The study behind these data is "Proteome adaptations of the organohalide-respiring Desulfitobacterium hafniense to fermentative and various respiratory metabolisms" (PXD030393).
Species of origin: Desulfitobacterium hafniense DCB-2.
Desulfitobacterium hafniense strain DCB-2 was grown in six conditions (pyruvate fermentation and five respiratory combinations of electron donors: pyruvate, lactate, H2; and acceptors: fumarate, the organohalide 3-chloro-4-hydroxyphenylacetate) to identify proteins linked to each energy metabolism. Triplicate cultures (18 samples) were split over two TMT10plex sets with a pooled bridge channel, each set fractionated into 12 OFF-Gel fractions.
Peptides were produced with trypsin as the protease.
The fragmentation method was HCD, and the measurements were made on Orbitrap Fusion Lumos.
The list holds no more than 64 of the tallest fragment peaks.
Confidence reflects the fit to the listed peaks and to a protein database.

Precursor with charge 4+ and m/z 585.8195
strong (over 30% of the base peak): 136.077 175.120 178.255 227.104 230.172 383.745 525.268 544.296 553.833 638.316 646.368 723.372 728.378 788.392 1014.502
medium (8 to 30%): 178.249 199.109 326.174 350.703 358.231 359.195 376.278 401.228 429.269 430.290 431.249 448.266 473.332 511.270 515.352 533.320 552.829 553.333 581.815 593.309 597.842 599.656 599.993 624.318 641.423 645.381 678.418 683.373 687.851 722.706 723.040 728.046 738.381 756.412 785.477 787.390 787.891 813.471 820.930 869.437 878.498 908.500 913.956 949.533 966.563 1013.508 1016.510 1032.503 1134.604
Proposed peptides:
- [+229.1629]-QADREGYPEVAEAYK[+229.1629]R (0.99)
Modified residues: a TMT 6/10/11-plex tag on the N-terminus and a TMT 6/10/11-plex tag on K15; Formula: C97[13C]8H164N26[15N]2O32; Calculated mass: 2339.2276 Da; Bond coverage: 12 of 15; Protein: Rubrerythrin (Dhaf_4567, B8FWS0); Position in protein: 82-97; Organism: Desulfitobacterium hafniense; Measured neutral mass: 2339.249 Da; Order taken from the database: G6-Y7, A13-K15
Marked peaks: [(136.077, "imm. Y"), (175.120, "y1"), (199.109, "internal PE-CO"), (227.104, "internal PE"), (230.172, "cleaved tag"), (326.174, "internal PEV"), (350.703, "b4 2+"), (358.231, "b1"), (383.745, "y4 2+"), (429.269, "b2"), (431.249, "y9 3+"), (448.266, "y5 2+"), (515.352, "y2-NH3"), (525.268, "b7 2+"), (533.320, "y7 2+"), (544.296, "b3"), (597.842, "y8 2+"), (599.656, "y13 3+"), (599.993, "y13 3+ M+1"), (638.316, "b9 2+"), (646.368, "y9 2+"), (678.418, "y3-NH3"), (683.373, "b4-NH3"), (687.851, "b10 2+"), (723.372, "b11 2+"), (756.412, "y11 2+"), (787.891, "b12 2+"), (788.392, "b12 2+ M+1"), (820.930, "y12 2+"), (869.437, "b6-NH3"), (878.498, "y5-NH3"), (949.533, "y6-NH3"), (966.563, "y6"), (1032.503, "b7-NH3")]